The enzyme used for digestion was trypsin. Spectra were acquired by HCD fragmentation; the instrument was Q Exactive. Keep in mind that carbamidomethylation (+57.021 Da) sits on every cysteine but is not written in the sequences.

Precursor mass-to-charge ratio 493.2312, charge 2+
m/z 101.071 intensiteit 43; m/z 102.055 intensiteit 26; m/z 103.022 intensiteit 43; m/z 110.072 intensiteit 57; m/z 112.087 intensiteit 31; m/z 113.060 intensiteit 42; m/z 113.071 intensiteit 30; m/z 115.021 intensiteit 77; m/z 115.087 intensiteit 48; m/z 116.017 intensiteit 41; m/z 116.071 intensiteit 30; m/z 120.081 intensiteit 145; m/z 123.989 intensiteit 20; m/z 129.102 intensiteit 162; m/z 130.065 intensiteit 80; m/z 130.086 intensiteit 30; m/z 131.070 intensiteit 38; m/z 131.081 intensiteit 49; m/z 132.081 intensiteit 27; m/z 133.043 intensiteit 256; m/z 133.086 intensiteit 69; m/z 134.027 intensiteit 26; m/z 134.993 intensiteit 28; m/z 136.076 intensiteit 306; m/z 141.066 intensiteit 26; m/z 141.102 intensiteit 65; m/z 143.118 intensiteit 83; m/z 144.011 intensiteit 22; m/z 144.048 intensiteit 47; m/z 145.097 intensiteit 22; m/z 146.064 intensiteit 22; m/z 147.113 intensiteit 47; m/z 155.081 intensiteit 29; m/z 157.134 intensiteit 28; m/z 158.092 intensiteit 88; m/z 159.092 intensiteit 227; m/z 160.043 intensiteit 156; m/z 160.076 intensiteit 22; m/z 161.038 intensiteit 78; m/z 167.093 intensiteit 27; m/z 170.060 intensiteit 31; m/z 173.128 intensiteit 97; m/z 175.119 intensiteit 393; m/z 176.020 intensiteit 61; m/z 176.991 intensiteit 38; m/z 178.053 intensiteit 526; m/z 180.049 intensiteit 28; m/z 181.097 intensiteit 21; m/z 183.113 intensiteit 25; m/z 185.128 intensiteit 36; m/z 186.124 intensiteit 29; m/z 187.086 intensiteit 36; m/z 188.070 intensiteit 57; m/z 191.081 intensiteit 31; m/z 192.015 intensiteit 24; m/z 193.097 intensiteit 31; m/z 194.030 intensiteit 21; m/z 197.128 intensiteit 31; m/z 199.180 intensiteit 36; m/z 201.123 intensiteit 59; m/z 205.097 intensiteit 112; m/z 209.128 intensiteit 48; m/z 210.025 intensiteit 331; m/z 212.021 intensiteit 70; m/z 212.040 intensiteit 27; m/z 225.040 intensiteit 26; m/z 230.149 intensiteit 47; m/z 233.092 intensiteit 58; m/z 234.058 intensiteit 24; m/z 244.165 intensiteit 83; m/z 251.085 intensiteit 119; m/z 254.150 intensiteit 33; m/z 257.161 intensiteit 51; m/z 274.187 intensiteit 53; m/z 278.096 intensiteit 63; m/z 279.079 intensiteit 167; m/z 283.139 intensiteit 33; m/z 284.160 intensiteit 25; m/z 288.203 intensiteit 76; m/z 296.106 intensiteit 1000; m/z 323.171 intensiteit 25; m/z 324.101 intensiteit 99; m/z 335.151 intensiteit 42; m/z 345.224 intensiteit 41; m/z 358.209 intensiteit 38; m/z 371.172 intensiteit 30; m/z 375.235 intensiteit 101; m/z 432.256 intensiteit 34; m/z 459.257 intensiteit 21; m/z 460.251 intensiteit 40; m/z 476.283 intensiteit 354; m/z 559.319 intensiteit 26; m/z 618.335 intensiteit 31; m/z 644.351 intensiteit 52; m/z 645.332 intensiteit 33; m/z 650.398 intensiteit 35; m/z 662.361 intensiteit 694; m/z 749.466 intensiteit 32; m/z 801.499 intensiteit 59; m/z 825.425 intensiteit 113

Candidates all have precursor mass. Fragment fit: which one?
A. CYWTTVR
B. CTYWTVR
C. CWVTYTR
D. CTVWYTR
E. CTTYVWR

Choice A, CYWTTVR. Matching b and y ions: 7 for A, 4 for B, 2 for C, 2 for D and 2 for E.

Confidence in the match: 99%
Fragment annotation: y1 +R at 175.119, y2 +V at 274.187, y3 +T at 375.235, y4 +T at 476.283, y5 +W at 662.361, y6 +Y at 825.425, b2 +CY at 324.101, y1-17 at 158.092, y2-17 at 257.161, y3-17 at 358.209, y4-17 at 459.257, y5-18 at 644.351, y5-17 at 645.332, y5-17^2+ at 323.171, a1 at 133.043, a2 at 296.106, internal TV-28 at 173.128, internal TV-18 at 183.113, internal TV at 201.123, Imm-R-17 at 112.087, Imm-Y at 136.076, Imm-W at 159.092